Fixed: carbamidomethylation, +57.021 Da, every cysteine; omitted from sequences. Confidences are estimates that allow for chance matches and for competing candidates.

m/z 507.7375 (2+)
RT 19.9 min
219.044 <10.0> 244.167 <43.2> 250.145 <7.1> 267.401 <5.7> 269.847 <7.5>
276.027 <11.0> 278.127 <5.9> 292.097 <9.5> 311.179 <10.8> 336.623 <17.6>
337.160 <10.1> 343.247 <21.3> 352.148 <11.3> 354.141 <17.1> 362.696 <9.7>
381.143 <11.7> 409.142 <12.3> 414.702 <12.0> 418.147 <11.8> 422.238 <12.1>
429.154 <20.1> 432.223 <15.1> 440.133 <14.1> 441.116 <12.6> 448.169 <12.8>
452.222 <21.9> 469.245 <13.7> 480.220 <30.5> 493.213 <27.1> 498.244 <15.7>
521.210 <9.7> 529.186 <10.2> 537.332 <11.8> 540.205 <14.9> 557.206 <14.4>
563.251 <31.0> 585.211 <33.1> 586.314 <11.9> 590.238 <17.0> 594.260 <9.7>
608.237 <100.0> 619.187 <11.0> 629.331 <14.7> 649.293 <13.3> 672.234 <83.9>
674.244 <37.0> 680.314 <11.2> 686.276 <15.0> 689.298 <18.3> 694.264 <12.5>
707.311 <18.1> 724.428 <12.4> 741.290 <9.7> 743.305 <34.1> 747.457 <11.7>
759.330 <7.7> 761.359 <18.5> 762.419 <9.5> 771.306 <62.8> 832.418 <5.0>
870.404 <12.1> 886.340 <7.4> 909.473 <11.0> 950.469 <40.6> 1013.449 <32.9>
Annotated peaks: y2 +PK = 244.167; y5 +QDV = 586.314; y7 +M[Oxidation]H = 870.404; b3 +SGM[Oxidation] = 292.097; b4 +H = 429.154; b5 +Q = 557.206; b6 +D = 672.234; b6^2 = 336.623; b7 +V = 771.306; b5-CH4SO = 493.213; b6-CH4SO = 608.237; b7-CH4SO = 707.311; internal HQDV = 480.220
Best hit: SGM[Oxidation]HQDVPK - firm
Modifications: oxidation on M3; Monoisotopic mass: 1013.4600 Da; Error: +0.4 ppm; Matched intensity: 37%; Bond coverage: 6 of 8; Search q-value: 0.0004; Source protein: Peptidyl-prolyl cis-trans isomerase B (ppiB, P23869); Order not shown by the fragments: S1-G2, P8-K9

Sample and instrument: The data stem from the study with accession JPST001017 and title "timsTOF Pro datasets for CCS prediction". Material from Escherichia coli was analysed. Sample conditions: run type: fraction series; extract: tryptic digest, SCX StageTip fractionation; fraction: SCX fraction 1. Digestion was done with trypsin. The instrument was timsTOF Pro.